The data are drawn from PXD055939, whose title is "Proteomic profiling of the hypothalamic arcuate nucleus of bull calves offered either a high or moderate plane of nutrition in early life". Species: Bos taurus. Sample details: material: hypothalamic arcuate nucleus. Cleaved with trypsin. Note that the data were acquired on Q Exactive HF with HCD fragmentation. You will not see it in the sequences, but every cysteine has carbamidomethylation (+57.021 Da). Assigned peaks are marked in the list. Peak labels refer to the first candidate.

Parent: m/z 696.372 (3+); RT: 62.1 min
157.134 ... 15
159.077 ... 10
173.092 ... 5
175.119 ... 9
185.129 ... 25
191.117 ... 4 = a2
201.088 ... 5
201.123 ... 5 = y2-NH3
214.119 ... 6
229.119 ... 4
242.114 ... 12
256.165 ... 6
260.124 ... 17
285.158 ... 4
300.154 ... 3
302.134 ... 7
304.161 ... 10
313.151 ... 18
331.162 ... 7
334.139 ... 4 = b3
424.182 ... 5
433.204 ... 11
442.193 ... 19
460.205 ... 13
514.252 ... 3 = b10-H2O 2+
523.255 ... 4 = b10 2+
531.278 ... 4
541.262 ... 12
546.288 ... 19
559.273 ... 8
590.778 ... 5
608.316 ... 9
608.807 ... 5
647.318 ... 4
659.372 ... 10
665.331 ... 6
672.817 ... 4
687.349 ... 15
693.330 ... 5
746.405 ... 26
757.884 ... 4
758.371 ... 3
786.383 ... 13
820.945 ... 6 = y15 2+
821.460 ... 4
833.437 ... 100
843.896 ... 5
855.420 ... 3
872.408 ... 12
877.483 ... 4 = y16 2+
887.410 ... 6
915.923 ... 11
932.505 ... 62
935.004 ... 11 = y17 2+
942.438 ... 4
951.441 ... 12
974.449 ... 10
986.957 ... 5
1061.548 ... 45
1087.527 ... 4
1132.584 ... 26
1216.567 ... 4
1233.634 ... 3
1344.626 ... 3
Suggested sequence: FADLNDAAARNAELLRQAK [about even]
Probably co-isolated: TGTAEVSSILEER, 2+, precursor 696.35. Ions: 159.077 (b2), 175.119 (y1), 260.124 (b3), 304.161 (y2), 331.162 (b4), 433.204 (y3), 460.205 (b5), 546.288 (y4), 559.273 (b6), 659.372 (y5), 746.405 (y6), 833.437 (y7), 932.505 (y8), 1061.548 (y9), 1132.584 (y10), 1233.634 (y11)